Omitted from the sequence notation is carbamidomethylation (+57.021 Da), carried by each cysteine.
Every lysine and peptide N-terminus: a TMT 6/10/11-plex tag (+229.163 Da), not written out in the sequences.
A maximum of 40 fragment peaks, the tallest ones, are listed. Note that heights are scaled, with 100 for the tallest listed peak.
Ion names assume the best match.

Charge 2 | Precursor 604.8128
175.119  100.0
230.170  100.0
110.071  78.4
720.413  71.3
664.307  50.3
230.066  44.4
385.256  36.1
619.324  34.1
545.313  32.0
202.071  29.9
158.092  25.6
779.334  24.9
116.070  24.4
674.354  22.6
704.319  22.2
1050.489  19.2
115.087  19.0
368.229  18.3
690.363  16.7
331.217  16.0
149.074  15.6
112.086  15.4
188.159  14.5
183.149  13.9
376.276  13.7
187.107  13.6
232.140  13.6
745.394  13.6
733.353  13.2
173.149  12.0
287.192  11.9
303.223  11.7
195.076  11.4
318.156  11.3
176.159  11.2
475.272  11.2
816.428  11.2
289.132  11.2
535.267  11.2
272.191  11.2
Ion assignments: 175.119 -> y1 +R | 535.267 -> y5 | 664.307 -> y6 +E | 779.334 -> y7 +N[Deamidated] | 331.217 -> b1 +T | 545.313 -> b3 +VN[Deamidated] | 674.354 -> b4 +E | 745.394 -> b5 +A | 816.428 -> b6 +A | 158.092 -> y1-NH3 | 289.132 -> y2-NH3 | 303.223 -> a1 | 112.086 -> imm. R-NH3 | 230.170 -> whole tag
Candidate: TVN[Deamidated]EAASMR
Match confidence: 0.99
Mods: deamidation on N3 | Chemical formula: C46[13C]4H86N13[15N]O18S | Calculated mass: 1207.6070 Da | Precursor error: +3.4 ppm | Matched intensity: 43% | Bond coverage: 7 of 8 | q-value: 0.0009 | Source protein: Insulin-like growth factor 1 receptor (IGF1R, P08069) | Location: 1034-1042 | Species: Homo sapiens | Precursor neutral mass: 1207.611 Da | Order taken from the database: S7-M8

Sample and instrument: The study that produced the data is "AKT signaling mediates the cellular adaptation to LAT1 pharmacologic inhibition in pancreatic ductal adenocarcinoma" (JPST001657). This sample is of Homo sapiens origin. Sample details: strain: MIA PaCa-2; material: cells. Digestion: trypsin. MS used: Q Exactive.